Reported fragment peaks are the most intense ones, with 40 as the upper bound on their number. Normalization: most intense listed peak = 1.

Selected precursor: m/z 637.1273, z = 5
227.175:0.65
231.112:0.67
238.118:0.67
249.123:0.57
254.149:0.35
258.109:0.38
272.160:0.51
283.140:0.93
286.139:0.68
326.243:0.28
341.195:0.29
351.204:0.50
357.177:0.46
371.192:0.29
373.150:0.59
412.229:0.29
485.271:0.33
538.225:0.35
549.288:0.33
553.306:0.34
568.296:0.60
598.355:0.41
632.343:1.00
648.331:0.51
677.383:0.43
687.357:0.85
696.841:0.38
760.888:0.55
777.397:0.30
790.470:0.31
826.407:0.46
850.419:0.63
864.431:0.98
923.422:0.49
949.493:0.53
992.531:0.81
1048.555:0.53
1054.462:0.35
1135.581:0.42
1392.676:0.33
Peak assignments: 254.15: internal ALS-H2O, 258.11: internal ADA, 272.16: internal ALS, 283.14: internal PNA, 286.14: internal VAD, 341.20: y2, 357.18: internal VADA, 371.19: internal ADAL, 412.23: y3, 485.27: b5, 549.29: y4, 568.30: y10++, 598.36: b6, 760.89: b15++, 777.40: y6, 826.41: b16++, 864.43: y7, 1048.56: y9, 1135.58: y10
Suggested sequence: KVADALTNAVAHVDDMPNALSALSDLHAH(+57.02)K
How sure: 0.35
Lower-ranked matches: something else (0.65)
Measured neutral mass: 3180.600 Da

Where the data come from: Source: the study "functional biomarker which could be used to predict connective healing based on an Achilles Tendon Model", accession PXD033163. The sample under study is from Homo sapiens. Sample details: material: Achilles tendon biopsy; clinical group: acute Achilles tendon rupture; method: C18 nanoLC, Q Exactive HF, data-dependent HCD. Digestion: trypsin. Method used for fragmentation: HCD.